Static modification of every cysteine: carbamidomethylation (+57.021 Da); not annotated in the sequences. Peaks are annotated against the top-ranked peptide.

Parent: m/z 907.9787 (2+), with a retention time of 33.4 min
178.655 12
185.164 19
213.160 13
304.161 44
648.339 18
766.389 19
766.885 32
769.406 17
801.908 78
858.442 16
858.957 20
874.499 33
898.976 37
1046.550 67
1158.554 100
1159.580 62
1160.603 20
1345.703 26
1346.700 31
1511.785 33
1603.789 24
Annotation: a2+ at 185.164 | b2+ at 213.160 | y2+ at 304.161 | y5+ at 648.339 | y14++ at 766.389 | y14++ iso1 at 766.885 | b8+ at 769.406 | y15++ at 801.908 | y16++ at 858.442 | y7+ at 874.499 | parent-H2O++ at 898.976 | y9+ at 1046.550 | y12+ at 1345.703 | y12+ iso1 at 1346.700 | b15+ at 1511.785
Ranked matches: {"VLAGEGELGDLLTKDER": "99%"}
Mods: none; Molecular formula: C77H131N21O29; Calculated mass: 1813.9422 Da; Bonds covered: 8 of 16; Species: Ferrimicrobium acidiphilum; Neutral mass: 1813.943 Da; Order taken from the database: G4-E5, G6-L8, G9-D10, T13-D15, E16-R17

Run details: The sample is from Ferrimicrobium acidiphilum DSM 19497. Recorded for this sample: strain: DSM 19497; material: cells. Proteins were digested with trypsin. Instrument = Orbitrap Fusion; fragmentation = HCD.